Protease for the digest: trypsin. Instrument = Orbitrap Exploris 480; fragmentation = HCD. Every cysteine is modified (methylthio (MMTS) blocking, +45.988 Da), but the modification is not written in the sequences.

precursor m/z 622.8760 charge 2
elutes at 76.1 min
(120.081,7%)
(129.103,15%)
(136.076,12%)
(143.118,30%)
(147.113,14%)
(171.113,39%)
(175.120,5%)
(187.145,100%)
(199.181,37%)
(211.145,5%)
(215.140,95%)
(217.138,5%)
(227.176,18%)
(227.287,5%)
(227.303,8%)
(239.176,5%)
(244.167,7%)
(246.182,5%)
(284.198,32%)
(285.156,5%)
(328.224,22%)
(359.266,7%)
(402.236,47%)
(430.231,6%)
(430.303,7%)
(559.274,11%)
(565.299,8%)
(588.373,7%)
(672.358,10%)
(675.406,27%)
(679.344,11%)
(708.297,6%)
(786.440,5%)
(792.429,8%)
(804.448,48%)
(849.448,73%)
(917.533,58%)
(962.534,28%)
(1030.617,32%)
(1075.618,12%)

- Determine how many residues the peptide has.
  12 residues.

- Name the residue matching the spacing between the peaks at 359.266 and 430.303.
  The gap equals 71.037 and corresponds to alanine (A), which has a residue mass of 71.037.

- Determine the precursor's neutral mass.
  1243.737 Da, which is the difference m/z − 1.00728 multiplied by 2.

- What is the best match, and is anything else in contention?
  TLILESSAALVK
Confidence: almost certain, 99%

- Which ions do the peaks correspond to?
  y1-H2O at 129.10; y1 at 147.11; a2 at 187.15; LI-CO internal at 199.18; b2 at 215.14; LI internal at 227.18; y2 at 246.18; ALV internal at 284.20; b3 at 328.22; y3 at 359.27; y4 at 430.30; y6 at 588.37; y7 at 675.41; y8-H2O at 786.44; y8 at 804.45; y9 at 917.53; y10 at 1030.62

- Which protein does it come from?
  (thale cress) hypothetical protein (AT9943_LOCUS16914, A0A7G2F1C9), residues 588 to 599 (other genes whose proteins hold it: 9).